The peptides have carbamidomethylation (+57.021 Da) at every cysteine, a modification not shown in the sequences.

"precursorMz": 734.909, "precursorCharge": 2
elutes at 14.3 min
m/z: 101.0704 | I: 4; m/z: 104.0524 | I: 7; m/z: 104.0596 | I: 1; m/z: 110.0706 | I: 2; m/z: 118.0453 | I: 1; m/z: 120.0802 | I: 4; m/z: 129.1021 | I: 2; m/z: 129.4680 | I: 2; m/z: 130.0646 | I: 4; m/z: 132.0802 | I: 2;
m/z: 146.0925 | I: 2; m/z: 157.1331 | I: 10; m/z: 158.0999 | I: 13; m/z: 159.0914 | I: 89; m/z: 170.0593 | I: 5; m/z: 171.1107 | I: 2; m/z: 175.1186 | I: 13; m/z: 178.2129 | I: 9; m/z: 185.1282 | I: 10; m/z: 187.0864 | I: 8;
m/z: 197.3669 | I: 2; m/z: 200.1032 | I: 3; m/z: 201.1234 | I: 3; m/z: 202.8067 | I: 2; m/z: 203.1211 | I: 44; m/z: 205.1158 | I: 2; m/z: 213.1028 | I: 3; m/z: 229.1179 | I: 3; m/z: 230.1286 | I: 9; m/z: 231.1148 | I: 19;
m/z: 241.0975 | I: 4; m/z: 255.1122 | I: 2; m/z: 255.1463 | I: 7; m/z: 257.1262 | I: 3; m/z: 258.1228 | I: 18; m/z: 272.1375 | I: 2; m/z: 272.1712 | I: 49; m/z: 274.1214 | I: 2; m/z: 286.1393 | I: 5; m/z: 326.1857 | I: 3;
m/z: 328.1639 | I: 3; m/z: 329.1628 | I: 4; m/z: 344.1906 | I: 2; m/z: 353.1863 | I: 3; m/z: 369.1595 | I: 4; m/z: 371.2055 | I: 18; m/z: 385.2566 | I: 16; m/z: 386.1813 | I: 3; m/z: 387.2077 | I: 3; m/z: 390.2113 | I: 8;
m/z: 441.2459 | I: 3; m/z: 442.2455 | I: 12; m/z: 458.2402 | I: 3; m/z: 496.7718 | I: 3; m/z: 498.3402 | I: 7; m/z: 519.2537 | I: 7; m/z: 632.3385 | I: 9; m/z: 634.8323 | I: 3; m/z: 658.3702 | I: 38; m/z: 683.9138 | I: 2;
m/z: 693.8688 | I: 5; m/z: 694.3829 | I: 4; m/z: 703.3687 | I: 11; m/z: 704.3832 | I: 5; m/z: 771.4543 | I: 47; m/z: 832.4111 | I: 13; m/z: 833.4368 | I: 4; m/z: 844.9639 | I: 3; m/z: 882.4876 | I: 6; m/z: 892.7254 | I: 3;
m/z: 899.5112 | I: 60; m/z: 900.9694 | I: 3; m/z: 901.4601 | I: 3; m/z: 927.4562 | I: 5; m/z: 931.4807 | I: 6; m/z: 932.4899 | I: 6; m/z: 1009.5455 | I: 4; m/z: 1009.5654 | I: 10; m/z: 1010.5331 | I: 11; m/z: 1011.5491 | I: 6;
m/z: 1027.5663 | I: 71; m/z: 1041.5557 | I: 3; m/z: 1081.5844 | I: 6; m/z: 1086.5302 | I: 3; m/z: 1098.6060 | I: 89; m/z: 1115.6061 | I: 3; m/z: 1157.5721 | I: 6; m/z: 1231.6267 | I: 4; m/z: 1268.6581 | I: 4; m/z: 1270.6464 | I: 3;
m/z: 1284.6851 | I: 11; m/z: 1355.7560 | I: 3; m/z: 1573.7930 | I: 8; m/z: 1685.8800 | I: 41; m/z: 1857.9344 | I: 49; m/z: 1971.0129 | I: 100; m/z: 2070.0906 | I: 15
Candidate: LAWAQQLCLLPR 99%
Modified residues: only the fixed ones; Chemical formula: C67H109N19O16S; Intensity explained: 54%; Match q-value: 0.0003; Order not shown by the fragments: L1-A2
Fragment annotation: 1098.6060 [y9]; 159.0914 [W immonium]; 1027.5663 [y8]; 899.5112 [y7]; 272.1712 [y2]; 771.4543 [y6]; 658.3702 [y5]; 371.2055 [b3]; 258.1228 [internal AW]; 385.2566 [y3]; 175.1186 [y1]; 442.2455 [b4]; 1010.5331 [y8-NH3]; 1284.6851 [y10]; 157.1331 [a2]; 185.1282 [b2]; 230.1286 [internal AW-CO]; 255.1463 [y2-NH3]; 498.3402 [y4]; 1081.5844 [y9-NH3]; 882.4876 [y7-NH3]; 101.0704 [Q immonium]; 329.1628 [internal AWA]; 386.1813 [internal WAQ]; 441.2459 [internal AQQL]; 387.2077 [internal LCL]; 257.1262 [internal QQ]; 200.1032 [internal AQ]; 274.1214 [internal LC]

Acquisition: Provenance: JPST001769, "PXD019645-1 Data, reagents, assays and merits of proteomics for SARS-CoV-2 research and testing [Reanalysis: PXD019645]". The data also served to build spectral libraries for DIA and PRM assays of SARS-CoV-2 proteins. The peptides come from proteins digested with trypsin. Instrument of acquisition: Orbitrap Fusion Lumos.